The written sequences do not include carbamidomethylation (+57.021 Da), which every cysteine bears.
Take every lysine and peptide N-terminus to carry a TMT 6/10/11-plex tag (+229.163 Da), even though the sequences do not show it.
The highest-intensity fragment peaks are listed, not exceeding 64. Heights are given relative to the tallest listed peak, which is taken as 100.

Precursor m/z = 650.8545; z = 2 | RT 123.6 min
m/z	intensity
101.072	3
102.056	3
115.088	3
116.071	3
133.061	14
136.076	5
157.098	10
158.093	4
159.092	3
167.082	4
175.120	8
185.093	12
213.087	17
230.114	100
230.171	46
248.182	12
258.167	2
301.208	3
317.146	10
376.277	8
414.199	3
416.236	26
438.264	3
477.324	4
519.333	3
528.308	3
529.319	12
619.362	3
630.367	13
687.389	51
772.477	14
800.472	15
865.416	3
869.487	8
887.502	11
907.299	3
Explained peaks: y1 (133.061), y2 (230.114), y3 (317.146), y4 (414.199), b1 (301.208), b2 (416.236), b3 (529.319), b4 (630.367), b5 (687.389), b6 (800.472), b7 (887.502), y2-NH3 (213.087), b7-H2O (869.487), a6 (772.477), SP-CO internal (157.098), SP-H2O internal (167.082), SP internal (185.093), cleaved tag (230.171)
Interpretation: ADLTGISPSPN, probability 0.99
Modifications: only the fixed ones
Monoisotopic mass: 1299.6873 Da
Mass error: +5.5 ppm
Share of listed intensity explained: 83%
Bonds covered: 10 of 10
Observed mass: 1299.694 Da

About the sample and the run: enzyme=trypsin. The instrument was Q Exactive HF.